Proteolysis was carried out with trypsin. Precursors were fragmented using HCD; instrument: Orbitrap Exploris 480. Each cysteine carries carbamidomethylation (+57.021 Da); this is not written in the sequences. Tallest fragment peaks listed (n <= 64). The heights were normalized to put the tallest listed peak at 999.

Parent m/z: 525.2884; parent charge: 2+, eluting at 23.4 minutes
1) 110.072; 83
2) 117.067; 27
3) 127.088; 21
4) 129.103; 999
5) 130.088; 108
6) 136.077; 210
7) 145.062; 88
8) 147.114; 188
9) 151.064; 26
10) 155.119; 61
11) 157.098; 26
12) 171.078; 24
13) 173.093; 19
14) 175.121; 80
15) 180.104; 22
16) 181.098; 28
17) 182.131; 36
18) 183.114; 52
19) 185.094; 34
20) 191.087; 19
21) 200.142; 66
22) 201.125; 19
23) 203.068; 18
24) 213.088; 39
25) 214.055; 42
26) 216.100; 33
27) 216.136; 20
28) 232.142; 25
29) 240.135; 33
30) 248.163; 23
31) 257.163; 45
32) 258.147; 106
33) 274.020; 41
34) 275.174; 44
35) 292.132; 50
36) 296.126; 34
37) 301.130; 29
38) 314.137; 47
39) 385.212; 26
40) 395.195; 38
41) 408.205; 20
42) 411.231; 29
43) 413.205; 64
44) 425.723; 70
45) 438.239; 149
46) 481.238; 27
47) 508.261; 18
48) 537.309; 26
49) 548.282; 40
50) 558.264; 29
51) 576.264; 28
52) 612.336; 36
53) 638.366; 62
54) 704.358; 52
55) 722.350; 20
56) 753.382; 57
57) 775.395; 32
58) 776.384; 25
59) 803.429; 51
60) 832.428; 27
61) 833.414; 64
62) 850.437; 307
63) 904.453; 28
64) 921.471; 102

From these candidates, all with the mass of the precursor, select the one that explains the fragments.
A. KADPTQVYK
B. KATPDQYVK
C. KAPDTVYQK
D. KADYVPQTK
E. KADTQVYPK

Choose C, KAPDTVYQK.

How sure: almost certain, 99%
Explained peaks:
129.103,y1-H2O
130.088,y1-NH3
136.077,imm Y
147.114,y1
182.131,b2-H2O
183.114,b2-NH3
185.094,internal PD-CO
200.142,b2
201.125,internal TV
213.088,internal PD
257.163,y2-H2O
258.147,y2-NH3
275.174,y2
292.132,internal YQ
296.126,internal PDT-H2O
314.137,internal PDT
395.195,b4-NH3
413.205,internal PDTV
425.723,y7 2+
438.239,y3
537.309,y4
612.336,b6
638.366,y5
753.382,y6
775.395,b7
832.428,y7-H2O
833.414,y7-NH3
850.437,y7
904.453,y8-NH3
921.471,y8